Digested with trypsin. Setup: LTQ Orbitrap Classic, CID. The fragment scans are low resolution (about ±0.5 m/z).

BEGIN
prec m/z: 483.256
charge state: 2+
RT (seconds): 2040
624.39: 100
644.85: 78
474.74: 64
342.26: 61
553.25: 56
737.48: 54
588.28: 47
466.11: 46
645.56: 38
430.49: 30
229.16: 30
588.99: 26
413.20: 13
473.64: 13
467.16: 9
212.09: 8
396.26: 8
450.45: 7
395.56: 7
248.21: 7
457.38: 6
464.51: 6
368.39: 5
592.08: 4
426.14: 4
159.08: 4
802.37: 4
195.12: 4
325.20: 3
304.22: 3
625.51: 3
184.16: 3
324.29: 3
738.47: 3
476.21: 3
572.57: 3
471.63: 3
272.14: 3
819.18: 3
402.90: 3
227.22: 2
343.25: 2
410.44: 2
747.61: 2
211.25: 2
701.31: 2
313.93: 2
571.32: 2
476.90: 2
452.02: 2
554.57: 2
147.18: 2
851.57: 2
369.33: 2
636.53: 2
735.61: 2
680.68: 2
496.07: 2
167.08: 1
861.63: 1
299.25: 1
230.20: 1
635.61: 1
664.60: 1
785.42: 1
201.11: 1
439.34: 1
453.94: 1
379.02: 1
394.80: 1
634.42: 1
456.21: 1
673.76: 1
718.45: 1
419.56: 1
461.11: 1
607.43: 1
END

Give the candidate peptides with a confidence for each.
1. NNLAASFTK (0.99)

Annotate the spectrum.
624.39 [y6]; 474.74 [p-H2O++]; 342.26 [b3]; 553.25 [y5]; 737.48 [y7]; 229.16 [b2]; 413.20 [b4]; 212.09 [b2-NH3]; 396.26 [b4-NH3]; 248.21 [y2]; 802.37 [b8-NH3]; 325.20 [b3-NH3]; 625.51 [y6 isotope]; 324.29 [b3-H2O]; 738.47 [y7 isotope]

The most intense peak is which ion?
m/z 624.39 represents y6, namely the last 6 residues (AASFTK), charge 1+.

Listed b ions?
b2, b3 and b4.